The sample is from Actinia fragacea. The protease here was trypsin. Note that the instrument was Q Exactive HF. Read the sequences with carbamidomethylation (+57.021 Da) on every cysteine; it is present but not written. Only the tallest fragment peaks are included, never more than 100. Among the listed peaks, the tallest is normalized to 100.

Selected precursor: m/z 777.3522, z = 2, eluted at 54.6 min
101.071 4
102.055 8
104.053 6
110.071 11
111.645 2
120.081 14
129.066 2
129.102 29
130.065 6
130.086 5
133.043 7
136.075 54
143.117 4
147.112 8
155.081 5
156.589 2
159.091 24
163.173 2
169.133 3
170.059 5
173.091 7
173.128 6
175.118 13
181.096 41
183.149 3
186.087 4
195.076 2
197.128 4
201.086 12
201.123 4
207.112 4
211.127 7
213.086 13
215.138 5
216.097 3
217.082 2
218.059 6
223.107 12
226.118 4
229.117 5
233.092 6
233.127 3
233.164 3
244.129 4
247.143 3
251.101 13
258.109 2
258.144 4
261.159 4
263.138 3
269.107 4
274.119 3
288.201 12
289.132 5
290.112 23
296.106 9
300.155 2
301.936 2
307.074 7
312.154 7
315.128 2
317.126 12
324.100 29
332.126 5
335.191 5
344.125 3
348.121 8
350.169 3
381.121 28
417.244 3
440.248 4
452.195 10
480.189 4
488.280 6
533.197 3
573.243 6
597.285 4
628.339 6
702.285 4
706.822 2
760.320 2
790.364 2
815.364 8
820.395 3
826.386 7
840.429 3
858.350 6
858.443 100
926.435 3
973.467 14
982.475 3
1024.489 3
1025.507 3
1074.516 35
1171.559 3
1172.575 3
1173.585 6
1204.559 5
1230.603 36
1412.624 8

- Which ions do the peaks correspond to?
  y1+	175.12
y2+	288.20
y3+	417.24
y4+	488.28
y7+	858.44
y8+	973.47
y9+	1074.52
y10+	1173.59
y11+	1230.60
b2+	324.10
b3+	381.12
b4+	480.19
y7-H2O+	840.43
a2+	296.11
a4+	452.20
AE-CO internal	173.09
VT-CO internal	173.13
AE internal	201.09
VT internal	201.12
DP internal	213.09
TD internal	217.08
CG internal	218.06
GVT internal	258.14
SW internal	274.12
CGV internal	317.13
imm(E)	102.06
imm(C(cam))	133.04
imm(Y)	136.08
imm(W)	159.09

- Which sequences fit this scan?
  - YCGVTDPSWAELR 0.90

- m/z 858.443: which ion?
  Ion y7+ is the peak at m/z 858.443: the last 7 residues (PSWAELR), charge 1+.

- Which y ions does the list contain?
  y1, y2, y3, y4, y7, y8, y9, y10 and y11.